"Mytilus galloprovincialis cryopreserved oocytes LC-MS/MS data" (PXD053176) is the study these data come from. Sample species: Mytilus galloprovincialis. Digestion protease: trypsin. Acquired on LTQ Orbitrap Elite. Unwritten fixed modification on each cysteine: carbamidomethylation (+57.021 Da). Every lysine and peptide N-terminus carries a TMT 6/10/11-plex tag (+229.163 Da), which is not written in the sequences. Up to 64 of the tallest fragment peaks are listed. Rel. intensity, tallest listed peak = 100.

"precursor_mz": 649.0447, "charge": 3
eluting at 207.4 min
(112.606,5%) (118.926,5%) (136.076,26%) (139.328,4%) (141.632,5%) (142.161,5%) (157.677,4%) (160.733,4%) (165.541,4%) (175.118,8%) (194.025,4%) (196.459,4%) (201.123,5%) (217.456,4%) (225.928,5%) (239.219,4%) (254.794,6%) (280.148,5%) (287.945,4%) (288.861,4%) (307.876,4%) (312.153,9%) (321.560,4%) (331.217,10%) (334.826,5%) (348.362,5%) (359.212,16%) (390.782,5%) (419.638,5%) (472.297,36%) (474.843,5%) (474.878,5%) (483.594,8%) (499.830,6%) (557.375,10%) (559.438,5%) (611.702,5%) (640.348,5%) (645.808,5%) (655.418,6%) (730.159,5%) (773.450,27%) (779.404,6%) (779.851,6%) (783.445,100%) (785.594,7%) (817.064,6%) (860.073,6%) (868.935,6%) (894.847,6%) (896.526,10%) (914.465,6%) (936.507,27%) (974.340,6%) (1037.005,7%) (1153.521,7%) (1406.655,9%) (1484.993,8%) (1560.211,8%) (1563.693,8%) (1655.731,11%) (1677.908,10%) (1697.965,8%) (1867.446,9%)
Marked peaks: 175.12 (y1 +R) | 557.38 (y5) | 773.45 (y7 +TD) | 936.51 (y8 +Y) | 359.21 (b1 +E) | 472.30 (b2 +L) | 783.45 (b5 +PVD) | 896.53 (b6 +I) | 331.22 (a1) | 312.15 (int(PVD)) | 136.08 (Imm-Y)
Plausible peptides:
#1 ELPVDIIYTDIVGLR - 99%
Formula: C87[13C]4H150N19[15N]O26 | Explained intensity: 48% | Bonds covered: 8 of 14 | Order not shown by the fragments: P3-D5, T9-D10, I11-L14